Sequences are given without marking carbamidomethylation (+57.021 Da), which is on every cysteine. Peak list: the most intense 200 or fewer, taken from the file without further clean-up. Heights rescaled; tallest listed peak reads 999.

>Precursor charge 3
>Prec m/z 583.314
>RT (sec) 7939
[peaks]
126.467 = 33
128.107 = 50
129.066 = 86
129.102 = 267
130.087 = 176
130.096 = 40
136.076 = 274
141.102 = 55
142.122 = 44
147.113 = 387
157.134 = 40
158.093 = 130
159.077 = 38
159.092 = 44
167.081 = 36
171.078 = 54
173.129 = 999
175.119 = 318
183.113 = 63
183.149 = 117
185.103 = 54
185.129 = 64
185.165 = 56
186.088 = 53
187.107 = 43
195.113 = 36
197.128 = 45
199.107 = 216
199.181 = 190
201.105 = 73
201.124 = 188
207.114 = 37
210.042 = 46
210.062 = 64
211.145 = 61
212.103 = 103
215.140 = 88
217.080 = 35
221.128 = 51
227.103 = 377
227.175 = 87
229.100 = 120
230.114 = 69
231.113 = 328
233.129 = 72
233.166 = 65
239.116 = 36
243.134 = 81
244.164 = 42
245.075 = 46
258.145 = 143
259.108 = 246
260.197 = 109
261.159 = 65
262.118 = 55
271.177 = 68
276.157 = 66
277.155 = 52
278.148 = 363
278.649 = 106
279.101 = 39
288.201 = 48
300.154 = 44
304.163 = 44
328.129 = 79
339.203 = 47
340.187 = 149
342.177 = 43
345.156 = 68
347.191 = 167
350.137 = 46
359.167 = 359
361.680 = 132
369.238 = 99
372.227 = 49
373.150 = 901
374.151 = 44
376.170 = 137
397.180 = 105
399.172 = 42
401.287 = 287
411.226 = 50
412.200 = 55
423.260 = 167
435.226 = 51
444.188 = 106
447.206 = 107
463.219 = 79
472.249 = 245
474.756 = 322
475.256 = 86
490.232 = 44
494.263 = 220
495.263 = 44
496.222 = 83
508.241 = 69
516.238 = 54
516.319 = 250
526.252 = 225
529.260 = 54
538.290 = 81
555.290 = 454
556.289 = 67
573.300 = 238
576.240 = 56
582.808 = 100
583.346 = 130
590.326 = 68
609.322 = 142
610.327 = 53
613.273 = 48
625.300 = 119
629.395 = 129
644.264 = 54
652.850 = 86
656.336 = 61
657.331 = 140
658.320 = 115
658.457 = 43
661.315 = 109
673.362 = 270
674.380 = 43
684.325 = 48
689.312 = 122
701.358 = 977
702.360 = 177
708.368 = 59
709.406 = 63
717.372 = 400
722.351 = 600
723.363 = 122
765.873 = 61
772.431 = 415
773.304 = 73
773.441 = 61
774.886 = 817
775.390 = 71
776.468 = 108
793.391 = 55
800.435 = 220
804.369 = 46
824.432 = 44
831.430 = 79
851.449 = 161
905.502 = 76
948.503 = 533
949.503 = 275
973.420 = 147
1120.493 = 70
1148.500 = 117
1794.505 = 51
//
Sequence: RSDLTQVPELADYLK - 99%
Theoretical neutral mass: 1746.9152 Da | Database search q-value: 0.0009 | Source protein: Protein unc-112 (unc-112, Q18685) | Protein positions: 396-410 | Precursor neutral mass: 1746.920 Da | Residues the ladder does not order: R1-D3, E9-L10
Identified fragments: 129.102 y1-H2O+; 130.087 y1-NH3+; 136.076 imm. Y; 147.113 y1+; 260.197 y2+; 278.148 b5-H2O++; 278.649 b5-H2O++ isotope; 300.154 int. LAD; 340.187 int. PEL; 342.177 b6-H2O++; 350.137 int. ADY; 359.167 b3+; 411.226 int. PELA; 423.260 y3+; 463.219 int. LADY; 472.249 b4+; 474.756 y8++; 475.256 y8++ isotope; 526.252 int. PELAD; 538.290 y4+; 555.290 b5-H2O+; 556.289 b5-H2O+ isotope; 573.300 b5+; 609.322 y5+; 610.327 y5+ isotope; 673.362 a6+; 684.325 b6-NH3+; 689.312 int. PELADY; 701.358 b6+; 702.360 b6+ isotope; 851.449 y7+; 948.503 y8+; 949.503 y8+ isotope
Probably co-isolated: SIDERQDEFIDLLR/3 at m/z 583.63, with 175.119 y1+; 201.124 b2+; 288.201 y2+; 401.287 y3+; 629.395 y5+; 776.468 y6+; 973.420 b8+; 1120.493 b9+

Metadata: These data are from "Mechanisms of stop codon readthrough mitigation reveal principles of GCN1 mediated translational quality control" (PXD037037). The study's record names Caenorhabditis elegans and Homo sapiens. Protein digestion was performed with trypsin. Spectra from Q Exactive HF, fragmentation method HCD.